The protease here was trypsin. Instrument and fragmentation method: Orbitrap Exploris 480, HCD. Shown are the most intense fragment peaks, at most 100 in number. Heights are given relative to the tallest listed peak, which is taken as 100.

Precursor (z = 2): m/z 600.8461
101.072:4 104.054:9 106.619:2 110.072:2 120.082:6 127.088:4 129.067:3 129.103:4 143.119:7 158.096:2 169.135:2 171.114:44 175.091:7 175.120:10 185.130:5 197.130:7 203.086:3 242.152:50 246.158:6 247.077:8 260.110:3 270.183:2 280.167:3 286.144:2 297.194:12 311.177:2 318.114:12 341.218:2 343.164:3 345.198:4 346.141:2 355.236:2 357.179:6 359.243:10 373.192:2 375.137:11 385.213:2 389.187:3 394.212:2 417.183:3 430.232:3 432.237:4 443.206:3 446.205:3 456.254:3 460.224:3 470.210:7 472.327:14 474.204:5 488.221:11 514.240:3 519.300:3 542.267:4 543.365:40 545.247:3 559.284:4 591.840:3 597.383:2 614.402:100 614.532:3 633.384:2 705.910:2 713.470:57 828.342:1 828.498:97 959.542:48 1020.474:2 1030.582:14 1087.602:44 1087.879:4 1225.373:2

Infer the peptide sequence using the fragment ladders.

Taking the precursor at m/z 600.8461 with its charge of 2+, we get a neutral mass of 1199.678 Da.

Here is the y series, read from the C-terminus and starting from water plus a proton (19.018):
y1 175.120: +156.102 = R
y2 246.158: +71.038 = A
y3 359.243: +113.085 = L/I
y4 472.327: +113.084 = L/I
y5 543.365: +71.038 = A
y6 614.402: +71.037 = A
y7 713.470: +99.068 = V
y8 828.498: +115.028 = D
y9 959.542: +131.044 = M
y10 1030.582: +71.040 = A
y11 1087.602: +57.020 = G
What remains between the final y ion and the whole peptide (MH+)? 113.08 = L/I

b series (read from the N-terminus; start 1.007, a proton):
b2 171.114: +170.107 = a gap that may be A + V, or G + L/I (this step gives no order)
b3 242.152: +71.038 = A
b4 373.192: +131.040 = M
b5 488.221: +115.029 = D

matched_peptide = LGAMDVAALLAR; calculated_mass = 1199.670 Da. Note that the steps do not separate L from I.

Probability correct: 0.99
Fragment assignments: y1 = 175.120; y2 = 246.158; y3 = 359.243; y4 = 472.327; y5 = 543.365; y6 = 614.402; y7 = 713.470; y8 = 828.498; y9 = 959.542; y10 = 1030.582; y11 = 1087.602; b2 = 171.114; b3 = 242.152; b4 = 373.192; b5 = 488.221; y1-NH3 = 158.096; b5-H2O = 470.210; a2 = 143.119; a4 = 345.198; a5 = 460.224; precursor-H2O++ = 591.840; internal-GA-CO = 101.072; internal-GA = 129.067; internal-AM-CO = 175.091; internal-AL = 185.130; internal-AM = 203.086; internal-MD = 247.077; internal-GAM = 260.110; internal-DVA = 286.144; internal-AMD = 318.114; internal-VAAL = 355.236; internal-DVAA = 357.179; internal-GAMD = 375.137; internal-AMDV = 417.183; Imm-M = 104.054